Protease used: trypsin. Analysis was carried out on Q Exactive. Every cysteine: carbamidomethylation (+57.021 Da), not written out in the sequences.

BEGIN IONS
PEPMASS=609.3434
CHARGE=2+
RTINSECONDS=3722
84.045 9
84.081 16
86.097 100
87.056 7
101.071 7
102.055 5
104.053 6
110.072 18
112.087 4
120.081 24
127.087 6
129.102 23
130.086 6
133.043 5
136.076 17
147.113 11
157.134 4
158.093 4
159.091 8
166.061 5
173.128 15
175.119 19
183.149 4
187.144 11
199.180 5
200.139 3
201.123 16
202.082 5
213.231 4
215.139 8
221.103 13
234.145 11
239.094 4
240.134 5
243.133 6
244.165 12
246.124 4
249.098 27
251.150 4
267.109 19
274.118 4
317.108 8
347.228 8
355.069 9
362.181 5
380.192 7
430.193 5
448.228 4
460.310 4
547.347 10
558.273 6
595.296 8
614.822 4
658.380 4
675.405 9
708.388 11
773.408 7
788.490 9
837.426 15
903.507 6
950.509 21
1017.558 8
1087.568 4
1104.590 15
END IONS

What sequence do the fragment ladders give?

The neutral mass calculated from the precursor m/z 609.3434 and charge 2+ is 1216.672 Da.

The y-ion series, read from the C-terminus, with a start of 19.018 (water plus a proton):
y1 147.113: +128.095 = K
y2 234.145: +87.032 = S
y3 347.228: +113.083 = L/I
y4 460.310: +113.082 = L/I
y5 547.347: +87.037 = S
y6 675.405: +128.058 = Q
y7 788.490: +113.085 = L/I
y8 903.507: +115.017 = D
y9 1017.558: +114.051 = N
y10 1104.590: +87.032 = S
What is left from the last y ion to MH+: 113.09 = L/I

b series, N-terminal residue first, counted from a proton (1.007):
b2 201.123: +200.116 = a gap consistent with L/I + S, or T + V
b4 430.193: +229.070 = a gap consistent with D + N

Result: ISNDLQSILSK, 1216.666 Da (calculated). These steps cannot tell L from I.

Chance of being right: 0.99
Fragment assignments:
Imm-Q-NH3	84.045
Imm-K-NH3	84.081
Imm-L/I	86.097
Imm-N	87.056
Imm-Q	101.071
y1-H2O	129.102
y1-NH3	130.086
y1	147.113
a2	173.128
b2	201.123
y2	234.145
internal SND	317.108
y3	347.228
b4	430.193
y4	460.310
y5	547.347
y6-NH3	658.380
y6	675.405
y7	788.490
y8	903.507
y9	1017.558
y10-NH3	1087.568
y10	1104.590